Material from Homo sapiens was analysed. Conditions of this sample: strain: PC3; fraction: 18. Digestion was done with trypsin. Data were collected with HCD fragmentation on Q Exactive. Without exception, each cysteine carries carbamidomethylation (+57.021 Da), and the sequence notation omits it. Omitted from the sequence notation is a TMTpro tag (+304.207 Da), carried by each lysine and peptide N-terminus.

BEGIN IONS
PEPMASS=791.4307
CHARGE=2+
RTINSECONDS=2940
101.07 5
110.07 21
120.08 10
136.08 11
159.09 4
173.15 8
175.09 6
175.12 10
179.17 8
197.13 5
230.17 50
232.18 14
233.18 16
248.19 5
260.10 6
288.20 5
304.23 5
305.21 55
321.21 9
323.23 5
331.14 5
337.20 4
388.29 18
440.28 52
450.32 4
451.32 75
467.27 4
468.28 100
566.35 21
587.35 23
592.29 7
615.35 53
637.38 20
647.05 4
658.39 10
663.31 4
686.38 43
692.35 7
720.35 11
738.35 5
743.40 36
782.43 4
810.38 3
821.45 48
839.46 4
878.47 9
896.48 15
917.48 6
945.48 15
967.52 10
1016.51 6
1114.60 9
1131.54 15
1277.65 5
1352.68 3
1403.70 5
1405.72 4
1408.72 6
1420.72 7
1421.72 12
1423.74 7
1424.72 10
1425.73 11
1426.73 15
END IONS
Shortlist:
1) YFAGW[Oxidation]ADK: probable, 90%
Modified residues: oxidation on W5
Theoretical neutral mass: 1580.8484 Da
Precursor mass error: -1.0 ppm
Explained intensity: 67%
Cleavages seen: 7 of 7
Order not shown by the fragments: none
Ions assigned: 120.08 Imm-F, 136.08 Imm-Y, 159.09 Imm-W, 260.10 int. GW[Oxidation], 305.21 tag ion, 331.14 int. AGW[Oxidation], 440.28 a1, 451.32 y1, 468.28 b1, 566.35 y2, 587.35 a2, 615.35 b2, 637.38 y3, 658.39 a3, 686.38 b3, 743.40 b4, 782.43 parent-H2O++, 821.45 y4-H2O, 839.46 y4, 878.47 y5-H2O, 896.48 y5, 917.48 a5, 945.48 b5, 967.52 y6, 1016.51 b6, 1114.60 y7, 1131.54 b7